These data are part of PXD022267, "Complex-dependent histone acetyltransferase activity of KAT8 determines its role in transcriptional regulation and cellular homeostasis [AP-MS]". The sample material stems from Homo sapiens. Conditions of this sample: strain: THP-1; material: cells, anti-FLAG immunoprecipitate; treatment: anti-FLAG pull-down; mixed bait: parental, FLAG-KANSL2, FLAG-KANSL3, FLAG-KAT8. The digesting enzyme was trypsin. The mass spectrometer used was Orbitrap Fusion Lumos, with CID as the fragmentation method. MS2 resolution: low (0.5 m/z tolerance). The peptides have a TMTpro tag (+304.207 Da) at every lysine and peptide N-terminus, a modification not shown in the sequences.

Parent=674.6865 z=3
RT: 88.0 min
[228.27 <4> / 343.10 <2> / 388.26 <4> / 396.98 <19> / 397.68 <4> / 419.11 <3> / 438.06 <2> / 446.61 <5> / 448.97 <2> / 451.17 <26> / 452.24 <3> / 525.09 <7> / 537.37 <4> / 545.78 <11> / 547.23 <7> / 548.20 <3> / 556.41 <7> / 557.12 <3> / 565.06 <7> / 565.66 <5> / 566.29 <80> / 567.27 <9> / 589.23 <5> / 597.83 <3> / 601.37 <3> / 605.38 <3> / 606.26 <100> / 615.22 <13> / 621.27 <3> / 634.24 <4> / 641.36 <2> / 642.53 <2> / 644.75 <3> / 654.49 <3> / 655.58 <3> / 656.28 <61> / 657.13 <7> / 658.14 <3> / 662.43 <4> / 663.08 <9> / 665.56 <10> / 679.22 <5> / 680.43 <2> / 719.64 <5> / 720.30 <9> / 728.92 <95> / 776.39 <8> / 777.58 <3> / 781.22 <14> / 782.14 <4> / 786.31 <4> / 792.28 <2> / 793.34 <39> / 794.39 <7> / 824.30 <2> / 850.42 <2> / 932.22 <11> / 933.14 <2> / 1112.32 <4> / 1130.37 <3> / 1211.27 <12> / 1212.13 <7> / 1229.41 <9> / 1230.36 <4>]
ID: NQSFC(+47.98)PTVNLDK
Confidence: 90%
Could also be: nothing close
Mass error: -0.4 ppm
Intensity explained: 72%
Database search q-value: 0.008
Protein: Large ribosomal subunit protein uL15 (RPL27A, P46776)
Protein positions: 66-77
Order not fixed by the main ion series: P6-T7
Assigned peaks: 451.17 [y1]; 566.29 [y2]; 679.22 [y3]; 793.34 [y4]; 396.98 [y4++]; 446.61 [y5++]; 545.78 [y7++]; 621.27 [y8++]; 419.11 [b1]; 547.23 [b2]; 634.24 [b3]; 781.22 [b4]; 932.22 [b5]; 1130.37 [b7]; 565.66 [b7++]; 1229.41 [b8]; 615.22 [b8++]; 728.92 [b10++]; 786.31 [b11++]; 776.39 [y4-NH3]; 663.08 [b9-H2O++]; 606.26 [a3]; 720.30 [b10-H2O++ or b10-NH3++]; 452.24 [y1 isotope]; 567.27 [y2 isotope]; 777.58 [y4-NH3 isotope]; 782.14 [b4 isotope]; 794.39 [y4 isotope]; 933.14 [b5 isotope]; 1230.36 [b8 isotope]